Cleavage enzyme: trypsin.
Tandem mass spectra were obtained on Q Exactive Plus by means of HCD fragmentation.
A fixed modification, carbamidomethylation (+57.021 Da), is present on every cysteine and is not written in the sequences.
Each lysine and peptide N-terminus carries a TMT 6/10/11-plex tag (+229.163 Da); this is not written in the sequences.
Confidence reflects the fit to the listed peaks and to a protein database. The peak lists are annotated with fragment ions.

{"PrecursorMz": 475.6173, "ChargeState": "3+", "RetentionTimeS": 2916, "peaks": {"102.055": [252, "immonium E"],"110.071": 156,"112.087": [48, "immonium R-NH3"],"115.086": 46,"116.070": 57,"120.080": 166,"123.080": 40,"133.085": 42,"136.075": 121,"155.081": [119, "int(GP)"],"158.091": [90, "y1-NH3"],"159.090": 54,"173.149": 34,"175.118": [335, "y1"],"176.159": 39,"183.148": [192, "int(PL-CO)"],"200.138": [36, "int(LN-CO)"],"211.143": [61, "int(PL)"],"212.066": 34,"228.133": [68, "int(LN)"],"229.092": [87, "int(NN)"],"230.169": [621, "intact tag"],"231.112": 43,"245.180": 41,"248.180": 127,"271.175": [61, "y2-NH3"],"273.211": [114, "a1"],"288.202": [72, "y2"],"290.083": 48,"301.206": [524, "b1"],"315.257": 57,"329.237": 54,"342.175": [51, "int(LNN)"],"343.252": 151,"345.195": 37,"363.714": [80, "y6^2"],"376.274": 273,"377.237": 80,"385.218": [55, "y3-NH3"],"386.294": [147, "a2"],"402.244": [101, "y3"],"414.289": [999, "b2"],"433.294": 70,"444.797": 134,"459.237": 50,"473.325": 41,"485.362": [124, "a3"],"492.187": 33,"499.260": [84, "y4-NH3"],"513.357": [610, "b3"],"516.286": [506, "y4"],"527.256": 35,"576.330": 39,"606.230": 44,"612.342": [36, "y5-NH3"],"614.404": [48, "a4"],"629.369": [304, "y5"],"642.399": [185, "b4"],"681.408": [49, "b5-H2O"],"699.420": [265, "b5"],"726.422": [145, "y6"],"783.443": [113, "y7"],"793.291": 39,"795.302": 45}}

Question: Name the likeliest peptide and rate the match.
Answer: ALVEGPLNNLR, 99%

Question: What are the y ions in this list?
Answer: y1, y2, y3, y4, y5, y6 and y7.

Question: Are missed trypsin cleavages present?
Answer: Zero.

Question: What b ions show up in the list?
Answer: b1, b2, b3, b4 and b5.